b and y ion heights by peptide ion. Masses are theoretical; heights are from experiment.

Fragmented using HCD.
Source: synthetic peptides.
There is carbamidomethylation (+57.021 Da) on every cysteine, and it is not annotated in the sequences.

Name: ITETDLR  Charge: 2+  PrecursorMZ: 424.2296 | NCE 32
175.119 : 34 (y1), 215.139 : 11 (b2), 288.203 : 100 (y2), 403.230 : 14 (y3), 504.278 : 24 (y4), 633.320 : 60 (y5)
673.340 : 1 (b6), 734.368 : 95 (y6)

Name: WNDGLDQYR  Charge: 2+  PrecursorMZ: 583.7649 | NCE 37
175.119 : 43 (y1), 301.130 : 7 (b2), 338.182 : 23 (y2), 416.156 : 1 (b3), 466.241 : 100 (y3), 581.268 : 57 (y4)
694.352 : 15 (y5), 751.373 : 89 (y6), 866.400 : 54 (y7), 980.443 : 48 (y8)

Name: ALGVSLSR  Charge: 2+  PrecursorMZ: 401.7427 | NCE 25
175.119 : 1 (y1), 185.128 : 20 (b2), 242.150 : 9 (b3), 262.151 : 2 (y2), 341.218 : 2 (b4), 366.224 : 3 (y7++)
375.235 : 3 (y3), 462.267 : 30 (y4), 561.336 : 7 (y5), 618.357 : 100 (y6), 731.441 : 2 (y7)

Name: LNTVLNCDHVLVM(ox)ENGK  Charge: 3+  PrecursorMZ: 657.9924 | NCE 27
147.113 : 1 (y1), 204.134 : 5 (y2), 228.134 : 41 (b2), 318.177 : 5 (y3), 329.182 : 18 (b3), 428.250 : 5 (b4)
447.220 : 2 (y4), 594.255 : 6 (y5), 659.300 : 8 (y11++), 693.324 : 6 (y6), 716.321 : 35 (y12++), 772.863 : 100 (y13++)
806.408 : 11 (y7), 822.398 : 46 (y14++), 827.900 : 2 (b14++), 872.921 : 74 (y15++), 905.476 : 2 (y8), 929.943 : 24 (y16++)
930.435 : 22 (b8), 1042.535 : 4 (y9), 1157.562 : 2 (y10)

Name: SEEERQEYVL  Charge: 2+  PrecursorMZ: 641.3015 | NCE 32
132.102 : 15 (y1), 217.082 : 21 (b2), 231.170 : 19 (y2), 346.124 : 3 (b3), 380.167 : 3 (b6++), 444.688 : 13 (b7++)
526.220 : 5 (b8++), 631.268 : 8 (b5), 759.327 : 11 (b6), 888.369 : 100 (b7), 936.479 : 4 (y7), 1051.433 : 90 (b8)
1065.521 : 12 (y8), 1150.501 : 15 (b9)